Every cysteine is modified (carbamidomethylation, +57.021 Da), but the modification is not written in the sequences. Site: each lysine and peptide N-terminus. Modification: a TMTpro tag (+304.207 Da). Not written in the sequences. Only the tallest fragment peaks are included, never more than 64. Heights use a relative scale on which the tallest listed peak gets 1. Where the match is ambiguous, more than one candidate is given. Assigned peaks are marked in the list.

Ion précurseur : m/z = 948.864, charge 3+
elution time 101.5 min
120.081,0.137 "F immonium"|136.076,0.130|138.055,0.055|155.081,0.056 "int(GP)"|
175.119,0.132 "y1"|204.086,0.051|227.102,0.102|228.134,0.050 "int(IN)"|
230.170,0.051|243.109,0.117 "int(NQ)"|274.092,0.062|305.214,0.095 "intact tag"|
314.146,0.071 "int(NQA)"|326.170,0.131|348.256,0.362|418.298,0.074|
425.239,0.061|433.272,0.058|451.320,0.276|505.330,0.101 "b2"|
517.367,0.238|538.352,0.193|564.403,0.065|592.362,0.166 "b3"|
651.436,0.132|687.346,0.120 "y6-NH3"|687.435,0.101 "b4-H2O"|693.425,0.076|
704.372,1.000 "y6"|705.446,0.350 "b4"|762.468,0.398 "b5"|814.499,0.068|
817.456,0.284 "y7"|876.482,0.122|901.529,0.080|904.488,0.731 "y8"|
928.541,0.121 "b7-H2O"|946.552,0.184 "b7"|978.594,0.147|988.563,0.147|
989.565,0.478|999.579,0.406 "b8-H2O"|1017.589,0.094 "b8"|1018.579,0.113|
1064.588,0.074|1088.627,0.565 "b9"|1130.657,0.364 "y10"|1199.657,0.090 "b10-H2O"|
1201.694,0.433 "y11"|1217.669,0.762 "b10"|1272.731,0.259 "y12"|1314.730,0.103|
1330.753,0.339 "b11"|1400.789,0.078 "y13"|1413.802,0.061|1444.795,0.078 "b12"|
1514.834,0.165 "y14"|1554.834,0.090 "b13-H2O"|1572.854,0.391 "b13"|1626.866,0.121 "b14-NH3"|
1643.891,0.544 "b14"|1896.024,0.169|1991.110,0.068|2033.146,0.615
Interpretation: SLSLGPSAAEINQAALLSIPGFVER, probability 0.99
Calculated mass: 2843.5717 Da
Backbone bonds with an ion: 17 of 24
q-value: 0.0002
Species: Rattus norvegicus
Stretches of unproven order: S1-L2, P6-S7, P20-E24

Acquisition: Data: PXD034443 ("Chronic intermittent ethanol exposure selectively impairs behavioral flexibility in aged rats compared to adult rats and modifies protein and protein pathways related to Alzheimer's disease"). The sample was obtained from Rattus norvegicus. Sample details: material: hippocampus; time: aged (70 weeks old at start); tmt mix: ethanol gavage and water gavage rats; fraction: 11. Enzyme: trypsin. Data were collected on Q Exactive HF.